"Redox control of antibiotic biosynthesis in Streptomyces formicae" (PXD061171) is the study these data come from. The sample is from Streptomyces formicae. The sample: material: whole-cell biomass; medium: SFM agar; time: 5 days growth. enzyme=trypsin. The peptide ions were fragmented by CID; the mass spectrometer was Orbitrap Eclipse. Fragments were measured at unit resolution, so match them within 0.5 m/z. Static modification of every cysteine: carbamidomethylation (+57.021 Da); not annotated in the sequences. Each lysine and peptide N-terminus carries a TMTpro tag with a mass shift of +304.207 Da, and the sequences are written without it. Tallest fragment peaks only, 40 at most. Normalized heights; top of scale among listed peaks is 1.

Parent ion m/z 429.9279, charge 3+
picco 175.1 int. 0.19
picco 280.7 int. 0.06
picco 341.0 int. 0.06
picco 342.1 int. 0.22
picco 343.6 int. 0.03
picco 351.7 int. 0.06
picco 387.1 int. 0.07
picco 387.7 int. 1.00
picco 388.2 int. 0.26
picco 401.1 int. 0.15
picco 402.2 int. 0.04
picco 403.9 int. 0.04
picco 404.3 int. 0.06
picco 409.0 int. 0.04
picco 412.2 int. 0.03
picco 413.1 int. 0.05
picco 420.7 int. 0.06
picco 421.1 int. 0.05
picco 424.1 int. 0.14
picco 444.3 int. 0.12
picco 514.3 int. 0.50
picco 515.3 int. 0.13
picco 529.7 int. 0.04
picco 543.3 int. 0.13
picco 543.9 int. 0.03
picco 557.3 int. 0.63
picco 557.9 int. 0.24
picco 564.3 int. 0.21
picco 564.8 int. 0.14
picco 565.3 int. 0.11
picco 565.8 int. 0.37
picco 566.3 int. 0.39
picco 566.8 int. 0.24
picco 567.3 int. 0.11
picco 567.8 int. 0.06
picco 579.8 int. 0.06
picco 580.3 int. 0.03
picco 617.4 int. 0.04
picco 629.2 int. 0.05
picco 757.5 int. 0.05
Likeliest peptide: VRVDLPER 99%
Modifications: only the fixed ones
Theoretical neutral mass: 1286.7631 Da
Error: -1.0 ppm
Intensity explained: 52%
Precursor neutral mass: 1286.762 Da
Residues the ladder does not order: P6-E7
Assignments: {"b4^2": 387.7, "b7^2": 557.3, "y4": 514.3, "y1": 175.1, "y3": 401.1, "parent-H2O^3": 424.1, "y4 iso1": 515.3, "b2-NH3": 543.3, "b5^2": 444.3, "b1": 404.3, "b2^2": 280.7, "y5": 629.2, "b4-NH3": 757.5, "y3 iso1": 402.2}